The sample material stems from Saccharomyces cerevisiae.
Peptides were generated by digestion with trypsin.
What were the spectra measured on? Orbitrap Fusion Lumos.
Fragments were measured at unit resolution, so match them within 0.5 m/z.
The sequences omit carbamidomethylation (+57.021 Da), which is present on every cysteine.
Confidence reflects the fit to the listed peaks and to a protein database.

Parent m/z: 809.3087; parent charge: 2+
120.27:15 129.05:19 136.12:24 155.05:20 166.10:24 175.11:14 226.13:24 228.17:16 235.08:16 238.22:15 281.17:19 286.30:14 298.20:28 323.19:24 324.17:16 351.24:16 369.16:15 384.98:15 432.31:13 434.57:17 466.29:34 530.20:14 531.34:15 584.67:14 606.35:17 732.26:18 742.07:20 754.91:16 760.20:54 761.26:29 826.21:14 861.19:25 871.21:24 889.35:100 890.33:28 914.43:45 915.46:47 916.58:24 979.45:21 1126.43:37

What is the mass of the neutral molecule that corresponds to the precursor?
(m/z − 1.00728) × 2 = 1616.603 Da.

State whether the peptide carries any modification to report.
Yes. Reportable: phosphorylation on S10.

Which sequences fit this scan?
EREDDDEPAS[+79.9663]LDF (99%)

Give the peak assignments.
166.10 [y1], 281.17 [y2], 286.30 [b2], 530.20 [b4], 889.35 [b7], 871.21 [b7-H2O], 1126.43 [b10-H3PO4], 732.26 [a6], 120.27 [imm F], 890.33 [b7 13C]